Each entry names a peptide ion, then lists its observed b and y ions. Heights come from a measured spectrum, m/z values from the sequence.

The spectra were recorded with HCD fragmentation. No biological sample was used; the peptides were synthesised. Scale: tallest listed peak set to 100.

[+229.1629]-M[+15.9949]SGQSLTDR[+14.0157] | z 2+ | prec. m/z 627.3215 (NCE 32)
189.135 (100)(y1+) 304.162 (3)(y2+) 377.206 (11)(b1+) 405.209 (3)(y3+)
464.238 (4)(b2+) 518.293 (2)(y4+) 521.259 (2)(b3+) 605.325 (13)(y5+)
649.318 (4)(b4+) 736.350 (5)(b5+) 790.405 (14)(y7+) 849.434 (6)(b6+)
877.437 (15)(y8+) 950.481 (3)(b7+) 1065.508 (16)(b8+)

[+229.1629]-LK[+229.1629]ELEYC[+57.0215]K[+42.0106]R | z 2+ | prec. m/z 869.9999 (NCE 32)
175.119 (100)(y1+) 343.254 (41)(b1+) 345.224 (21)(y2+) 471.823 (11)(b4++)
505.255 (14)(y3+) 536.344 (34)(b5++) 617.876 (19)(b6++) 668.318 (77)(y4+)
697.891 (23)(b7++) 698.876 (37)(y8++) 700.512 (35)(b2+) 782.944 (39)(b8++)
797.361 (14)(y5+) 829.555 (36)(b3+) 910.445 (51)(y6+) 942.639 (19)(b4+)
1039.488 (28)(y7+) 1071.681 (67)(b5+) 1234.745 (24)(b6+) 1396.746 (25)(y8+)
1564.881 (27)(b8+)

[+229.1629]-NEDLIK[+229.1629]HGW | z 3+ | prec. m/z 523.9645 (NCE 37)
205.097 (6)(y1+) 262.119 (9)(y2+) 344.213 (4)(b1+) 378.721 (3)(y4++)
399.178 (16)(y3+) 473.256 (9)(b2+) 491.805 (6)(y6++) 586.358 (100)(b6++)
588.283 (66)(b3+) 654.887 (6)(b7++) 701.367 (38)(b4+) 756.435 (15)(y4+)
814.451 (13)(b5+) 869.519 (3)(y5+)

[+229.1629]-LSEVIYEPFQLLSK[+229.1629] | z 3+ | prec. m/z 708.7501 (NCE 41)
343.254 (13)(b1+) 376.276 (41)(y1+) 430.286 (8)(b2+) 463.308 (95)(y2+)
531.331 (8)(y7++) 559.329 (58)(b3+) 576.392 (70)(y3+) 658.397 (100)(b4+)
689.476 (32)(y4+) 771.481 (96)(b5+) 817.534 (11)(y5+) 934.545 (38)(b6+)
964.603 (4)(y6+) 1061.656 (6)(y7+) 1063.587 (51)(b7+) 1307.708 (2)(b9+)

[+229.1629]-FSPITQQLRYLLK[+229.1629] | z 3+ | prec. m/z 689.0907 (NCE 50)
376.276 (50)(y1+) 377.239 (55)(b1+) 464.271 (100)(b2+) 489.360 (34)(y2+)
561.323 (8)(b3+) 602.444 (18)(y3+) 674.407 (39)(b4+) 765.507 (14)(y4+)
775.455 (19)(b5+) 903.514 (9)(b6+) 1031.572 (4)(b7+) 1144.656 (2)(b8+)
1391.857 (3)(y9+)

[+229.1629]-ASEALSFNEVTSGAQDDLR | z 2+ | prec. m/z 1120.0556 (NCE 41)
175.119 (35)(y1+) 288.203 (100)(y2+) 301.207 (21)(b1+) 388.239 (17)(b2+)
403.230 (21)(y3+) 517.282 (43)(b3+) 588.319 (51)(b4+) 701.403 (20)(b5+)
774.374 (5)(y7+) 788.435 (18)(b6+) 861.406 (8)(y8+) 935.504 (4)(b7+)
962.454 (4)(y9+) 1049.547 (4)(b8+) 1061.522 (5)(y10+) 1178.589 (9)(b9+)

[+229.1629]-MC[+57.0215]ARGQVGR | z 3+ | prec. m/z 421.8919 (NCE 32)
175.119 (100)(y1+) 232.140 (20)(y2+) 331.209 (26)(y3+) 374.693 (25)(b4++)
452.233 (26)(y8++) 459.267 (15)(y4+) 467.233 (60)(b6++) 516.289 (82)(y5+)
516.768 (20)(b7++) 521.241 (49)(b2+) 545.278 (63)(b8++) 592.278 (23)(b3+)

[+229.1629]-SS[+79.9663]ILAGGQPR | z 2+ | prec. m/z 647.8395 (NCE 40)
175.119 (100)(y1+) 272.172 (63)(y2+) 317.202 (52)(b1+) 400.230 (8)(y3+)
457.252 (12)(y4+) 484.201 (14)(b2+) 514.273 (28)(y5+) 585.310 (53)(y6+)
698.394 (46)(y7+) 710.369 (10)(b4+) 781.406 (8)(b5+) 811.478 (49)(y8+)

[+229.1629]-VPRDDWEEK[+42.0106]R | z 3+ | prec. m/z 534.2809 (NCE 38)
175.119 (28)(y1+) 291.700 (8)(b3++) 329.239 (35)(b1+) 345.224 (41)(y2+)
349.213 (25)(b4++) 406.727 (100)(b5++) 474.267 (22)(y3+) 499.766 (5)(b6++)
564.288 (22)(b7++) 603.310 (23)(y4+) 628.809 (25)(b8++) 636.802 (15)(y9++)
713.862 (6)(b9++) 789.389 (42)(y5+) 812.446 (1)(b5+) 904.416 (6)(y6+)
1019.443 (5)(y7+)